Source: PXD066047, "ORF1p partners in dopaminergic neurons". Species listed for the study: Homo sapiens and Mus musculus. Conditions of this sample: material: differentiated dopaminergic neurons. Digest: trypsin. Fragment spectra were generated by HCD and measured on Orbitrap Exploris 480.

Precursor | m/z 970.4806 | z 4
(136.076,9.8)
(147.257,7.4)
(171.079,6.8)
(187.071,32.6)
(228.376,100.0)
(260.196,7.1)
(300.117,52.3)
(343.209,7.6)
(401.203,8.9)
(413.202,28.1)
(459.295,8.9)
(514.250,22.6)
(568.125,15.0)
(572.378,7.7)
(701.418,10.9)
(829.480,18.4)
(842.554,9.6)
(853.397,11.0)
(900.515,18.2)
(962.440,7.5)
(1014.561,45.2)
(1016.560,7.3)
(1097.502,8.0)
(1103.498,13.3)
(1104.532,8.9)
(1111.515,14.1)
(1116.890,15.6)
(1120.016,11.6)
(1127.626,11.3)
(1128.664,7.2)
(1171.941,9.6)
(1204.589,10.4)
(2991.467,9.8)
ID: [Acetyl]-AGELTPEEEAQYKKAFSAVDTDGNGTINAQELGAALK (0.90)
Modifications: acetylation on the N-terminus
Calculated monoisotopic mass: 3877.8858 Da
Cleavages seen: 12 of 36
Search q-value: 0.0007
Organism: Homo sapiens
Observed mass: 3877.893 Da
Order not fixed by the main ion series: A1-G2, P6-T26, G33-A35, L36-K37
Peak identities: 260.196 = y2, 459.295 = y5, 572.378 = y6, 701.418 = y7, 829.480 = y8, 900.515 = y9, 1014.561 = y10, 1127.626 = y11, 171.079 = b2, 300.117 = b3, 413.202 = b4, 514.250 = b5, 187.071 = int. GE, 401.203 = int. GELT, 136.076 = immonium Y